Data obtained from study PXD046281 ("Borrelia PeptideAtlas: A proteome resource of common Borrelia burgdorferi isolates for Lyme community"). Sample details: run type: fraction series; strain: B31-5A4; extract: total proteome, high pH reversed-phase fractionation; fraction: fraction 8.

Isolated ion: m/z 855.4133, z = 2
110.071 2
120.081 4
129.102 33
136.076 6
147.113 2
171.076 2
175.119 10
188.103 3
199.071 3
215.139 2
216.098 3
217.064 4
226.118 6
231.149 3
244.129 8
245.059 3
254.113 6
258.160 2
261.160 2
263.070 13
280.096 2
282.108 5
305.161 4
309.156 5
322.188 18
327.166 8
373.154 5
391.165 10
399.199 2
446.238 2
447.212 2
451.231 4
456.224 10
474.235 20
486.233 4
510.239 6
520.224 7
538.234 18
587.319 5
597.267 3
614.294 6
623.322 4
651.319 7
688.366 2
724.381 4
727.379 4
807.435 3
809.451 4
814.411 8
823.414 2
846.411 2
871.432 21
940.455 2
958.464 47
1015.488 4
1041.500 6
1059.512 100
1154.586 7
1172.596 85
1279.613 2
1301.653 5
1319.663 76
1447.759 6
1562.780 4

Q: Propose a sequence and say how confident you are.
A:
1. M[+15.9949]DKFLTSGSLYEFR	near certain, 99%

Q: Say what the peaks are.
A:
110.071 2 none
120.081 4 imm. F
129.102 33 none
136.076 6 imm. Y
147.113 2 none
171.076 2 none
175.119 10 y1
188.103 3 none
199.071 3 b2-64
215.139 2 int(LT)
216.098 3 none
217.064 4 none
226.118 6 none
231.149 3 none
244.129 8 int(DK)
245.059 3 b2-18
254.113 6 none
258.160 2 none
261.160 2 int(FL)
263.070 13 b2
280.096 2 none
282.108 5 none
305.161 4 y2-17
309.156 5 none
322.188 18 y2
327.166 8 b3-64
373.154 5 b3-18
391.165 10 b3
399.199 2 none
446.238 2 none
447.212 2 none
451.231 4 y3
456.224 10 none
474.235 20 b4-64
486.233 4 none
510.239 6 a4
520.224 7 b4-18
538.234 18 b4
587.319 5 b5-64
597.267 3 y4-17
614.294 6 y4
623.322 4 a5
651.319 7 b5
688.366 2 b6-64
724.381 4 y12(2+)
727.379 4 y5
807.435 3 none
809.451 4 none
814.411 8 y6
823.414 2 precursor-64(2+)
846.411 2 precursor-18(2+)
871.432 21 y7
940.455 2 y8-18
958.464 47 y8
1015.488 4 none
1041.500 6 y9-18
1059.512 100 y9
1154.586 7 y10-18
1172.596 85 y10
1279.613 2 none
1301.653 5 y11-18
1319.663 76 y11
1447.759 6 y12
1562.780 4 y13